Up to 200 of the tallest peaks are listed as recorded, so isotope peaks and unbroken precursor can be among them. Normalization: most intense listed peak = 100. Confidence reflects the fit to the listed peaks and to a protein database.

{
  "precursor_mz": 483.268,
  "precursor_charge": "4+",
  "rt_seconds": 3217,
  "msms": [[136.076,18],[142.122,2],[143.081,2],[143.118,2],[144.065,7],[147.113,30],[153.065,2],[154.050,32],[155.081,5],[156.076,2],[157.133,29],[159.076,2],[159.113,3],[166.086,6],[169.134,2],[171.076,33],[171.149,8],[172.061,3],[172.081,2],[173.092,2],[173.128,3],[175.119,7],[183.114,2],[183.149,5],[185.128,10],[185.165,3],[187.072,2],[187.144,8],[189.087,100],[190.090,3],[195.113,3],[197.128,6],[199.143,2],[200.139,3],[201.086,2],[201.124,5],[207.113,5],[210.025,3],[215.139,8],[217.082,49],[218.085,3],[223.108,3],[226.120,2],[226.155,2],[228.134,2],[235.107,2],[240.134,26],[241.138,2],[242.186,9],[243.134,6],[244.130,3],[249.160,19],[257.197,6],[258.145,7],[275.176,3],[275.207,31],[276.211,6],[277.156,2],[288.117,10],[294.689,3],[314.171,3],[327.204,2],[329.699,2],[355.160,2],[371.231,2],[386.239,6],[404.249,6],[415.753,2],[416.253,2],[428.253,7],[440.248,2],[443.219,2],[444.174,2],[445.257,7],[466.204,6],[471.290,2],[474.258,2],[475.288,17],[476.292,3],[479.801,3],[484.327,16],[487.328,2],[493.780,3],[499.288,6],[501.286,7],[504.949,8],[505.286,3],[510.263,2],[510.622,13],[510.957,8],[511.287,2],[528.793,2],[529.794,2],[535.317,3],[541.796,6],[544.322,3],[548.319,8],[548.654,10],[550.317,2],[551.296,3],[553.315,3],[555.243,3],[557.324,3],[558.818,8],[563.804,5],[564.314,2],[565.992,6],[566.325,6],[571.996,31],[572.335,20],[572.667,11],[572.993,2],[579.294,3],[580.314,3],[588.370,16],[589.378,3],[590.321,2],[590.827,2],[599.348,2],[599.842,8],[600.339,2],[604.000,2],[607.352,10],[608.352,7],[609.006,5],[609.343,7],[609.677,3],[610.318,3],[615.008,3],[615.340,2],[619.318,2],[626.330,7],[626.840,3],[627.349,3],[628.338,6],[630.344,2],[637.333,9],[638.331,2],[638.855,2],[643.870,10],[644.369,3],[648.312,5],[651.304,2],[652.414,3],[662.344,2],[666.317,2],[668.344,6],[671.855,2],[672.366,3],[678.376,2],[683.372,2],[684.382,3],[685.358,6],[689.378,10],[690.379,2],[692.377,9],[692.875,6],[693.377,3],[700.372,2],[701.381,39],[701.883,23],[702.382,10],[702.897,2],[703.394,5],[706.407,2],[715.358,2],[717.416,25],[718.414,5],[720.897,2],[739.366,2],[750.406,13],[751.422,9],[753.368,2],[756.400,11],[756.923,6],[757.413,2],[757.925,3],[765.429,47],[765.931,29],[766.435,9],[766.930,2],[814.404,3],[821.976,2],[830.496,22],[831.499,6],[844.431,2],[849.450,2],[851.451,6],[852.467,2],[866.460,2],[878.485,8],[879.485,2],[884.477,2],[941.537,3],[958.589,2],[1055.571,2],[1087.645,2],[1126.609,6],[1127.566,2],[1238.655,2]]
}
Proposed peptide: SEALKDAQEKLELAEKK
Posterior probability: 99%
Could also be: none close
Calculated monoisotopic mass: 1929.0419 Da
Share of listed intensity explained: 59%
Bonds covered: 16 of 16
Fragment matches: 147.113 -> y1, 157.133 -> internal-AL-CO, 159.076 -> internal-DA-CO, 173.092 -> internal-EA-CO, 185.128 -> internal-AL, 187.072 -> internal-DA, 189.087 -> a2, 190.090 -> a2 isotope, 201.086 -> internal-EA, 215.139 -> internal-LE-CO, 217.082 -> b2, 218.085 -> b2 isotope, 240.134 -> internal-EK-H2O, 241.138 -> internal-EK-H2O isotope, 242.186 -> internal-LK, 243.134 -> internal-LE, 244.130 -> internal-KD, 257.197 -> y2-H2O, 258.145 -> internal-EK, 275.207 -> y2, 276.211 -> y2 isotope, 288.117 -> b3, 294.689 -> y5++, 314.171 -> internal-EAL, 371.231 -> internal-EKL, 386.239 -> y3-H2O, 404.249 -> y3, 415.753 -> y7++, 416.253 -> y7++ isotope, 428.253 -> internal-ALKD, 444.174 -> internal-DAQE, 471.290 -> y8-NH3++, 475.288 -> y4, 476.292 -> y4 isotope, 479.801 -> y8++, 499.288 -> internal-QEKL, 510.622 -> y13+++, 510.957 -> y13+++ isotope, 511.287 -> y13+++ 2nd isotope, 535.317 -> y9-H2O++, 544.322 -> y9++, 548.319 -> y14+++, 548.654 -> y14+++ isotope, 571.996 -> y15+++, 572.335 -> y15+++ isotope, 572.667 -> y15+++ 2nd isotope, 588.370 -> y5, 589.378 -> y5 isotope, 599.348 -> y10-H2O++, 599.842 -> y10-NH3++, 600.339 -> y10-NH3++ isotope, 615.008 -> y16+++, 615.340 -> y16+++ isotope, 643.870 -> y11++, 644.369 -> y11++ isotope, 692.377 -> y12-H2O++, 692.875 -> y12-H2O++ isotope, 693.377 -> y12-H2O++ 2nd isotope, 701.381 -> y12++, 701.883 -> y12++ isotope, 702.382 -> y12++ 2nd isotope, 715.358 -> b7, 717.416 -> y6, 718.414 -> y6 isotope, 756.923 -> y13-NH3++, 765.429 -> y13++, 765.931 -> y13++ isotope, 766.435 -> y13++ 2nd isotope, 766.930 -> y13++ 3rd isotope, 821.976 -> y14++, 830.496 -> y7, 831.499 -> y7 isotope, 958.589 -> y8, 1087.645 -> y9

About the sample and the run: Organism(s): Homo sapiens. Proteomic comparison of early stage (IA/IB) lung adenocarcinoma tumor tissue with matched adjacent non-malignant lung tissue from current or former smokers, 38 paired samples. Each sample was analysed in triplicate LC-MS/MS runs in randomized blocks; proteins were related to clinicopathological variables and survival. Recorded for this sample: material: lung tissue; clinical group: adjacent non-malignant lung tissue; method: nanoLC-MS/MS, Q Exactive Plus, data-dependent, label-free. Method used for fragmentation: HCD.